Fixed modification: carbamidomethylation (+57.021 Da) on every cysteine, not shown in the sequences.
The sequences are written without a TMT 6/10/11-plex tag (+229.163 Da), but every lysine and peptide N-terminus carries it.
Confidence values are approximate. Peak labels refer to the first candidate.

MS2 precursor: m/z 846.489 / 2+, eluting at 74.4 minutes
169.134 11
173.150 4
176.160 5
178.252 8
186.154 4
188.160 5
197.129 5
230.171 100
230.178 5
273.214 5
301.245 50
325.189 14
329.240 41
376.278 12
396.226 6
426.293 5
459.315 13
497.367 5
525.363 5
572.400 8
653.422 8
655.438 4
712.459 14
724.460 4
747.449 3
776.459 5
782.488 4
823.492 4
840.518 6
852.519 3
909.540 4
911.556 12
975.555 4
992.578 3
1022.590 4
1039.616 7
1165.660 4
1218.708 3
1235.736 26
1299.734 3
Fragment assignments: 376.28 = y(1) +K, 329.24 = b(1) +V, 426.29 = b(2) +P, 525.36 = b(3) +V, 653.42 = b(4) +Q, 724.46 = b(5) +A, 852.52 = b(6) +Q, 909.54 = b(7) +G, 459.32 = y(2)-CH4SO, 572.40 = y(3)-CH4SO, 776.46 = y(5)-CH4SO, 975.56 = y(7)-CH4SO, 1299.73 = y(10)-CH4SO, 992.58 = b(8)-CH4SO, 301.25 = a(1), 497.37 = a(3), 325.19 = internal PVQ, 396.23 = internal PVQA, 230.17 = cleaved tag
Possible sequences:
* VPVQAQGM(ox)LM(ox)K - 99%
Formula: C68[13C]8H132N16[15N]2O20S2 | Calculated monoisotopic mass: 1690.9516 Da | Protein match: Copper-exporting P-type ATPase (Dhaf_3727, B8FRI3) | Measured neutral mass: 1690.963 Da

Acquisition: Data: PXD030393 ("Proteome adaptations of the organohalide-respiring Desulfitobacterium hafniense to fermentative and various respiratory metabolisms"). Source species: Desulfitobacterium hafniense DCB-2. Sample details: strain: DCB-2; material: cells; extract: OFF-Gel peptide fraction; fraction: 12. Digested with trypsin. Run on Orbitrap Fusion Lumos, fragmented with HCD.